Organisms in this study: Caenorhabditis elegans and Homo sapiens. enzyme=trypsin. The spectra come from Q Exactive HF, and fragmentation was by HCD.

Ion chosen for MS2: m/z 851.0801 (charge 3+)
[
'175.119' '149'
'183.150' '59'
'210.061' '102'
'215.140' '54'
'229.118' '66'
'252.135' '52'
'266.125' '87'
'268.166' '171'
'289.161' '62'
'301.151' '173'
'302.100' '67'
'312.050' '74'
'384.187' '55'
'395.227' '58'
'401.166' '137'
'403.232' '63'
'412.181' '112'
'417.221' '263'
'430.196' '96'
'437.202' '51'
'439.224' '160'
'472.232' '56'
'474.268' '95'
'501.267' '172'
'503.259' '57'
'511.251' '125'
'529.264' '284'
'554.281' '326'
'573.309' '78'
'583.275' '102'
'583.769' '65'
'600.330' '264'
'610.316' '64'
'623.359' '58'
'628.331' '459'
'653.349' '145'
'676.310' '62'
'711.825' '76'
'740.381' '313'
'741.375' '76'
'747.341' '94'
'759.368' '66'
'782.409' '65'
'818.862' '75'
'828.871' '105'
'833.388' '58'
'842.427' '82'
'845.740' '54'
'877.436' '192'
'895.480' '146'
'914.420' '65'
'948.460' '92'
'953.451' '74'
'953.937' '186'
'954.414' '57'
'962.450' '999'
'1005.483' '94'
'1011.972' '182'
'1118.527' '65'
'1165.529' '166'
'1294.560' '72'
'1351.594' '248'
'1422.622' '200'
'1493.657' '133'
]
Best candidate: KGDEVVPGLYAAGEC(cam)GAHSVHGANR
How sure: 99%
Mass error: +5.9 ppm
Bonds covered: 20 of 24
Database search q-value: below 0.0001
Assignments:
  175.12 y1
  229.12 int EV
  266.13 int GAH
  268.17 int PGL
  289.16 y2
  301.15 b3
  302.10 int GDE
  401.17 int GDEV
  412.18 b4-H2O
  417.22 y4
  430.20 b4
  439.22 y8++
  501.27 a5
  503.26 y10++
  511.25 b5-H2O
  529.26 b5
  554.28 y5
  573.31 int PGLYAA
  583.28 y11++
  610.32 b6-H2O
  628.33 b6
  653.35 y6
  676.31 y13++
  711.83 y14++
  740.38 y7
  747.34 y15++
  782.41 b8
  828.87 y16++
  877.44 y8
  895.48 b9
  948.46 y9
  953.45 y19-H2O++
  953.94 y19-NH3++
  962.45 y19++
  1005.48 y10
  1011.97 y20++
  1165.53 y11
  1294.56 y12
  1351.59 y13
  1422.62 y14
  1493.66 y15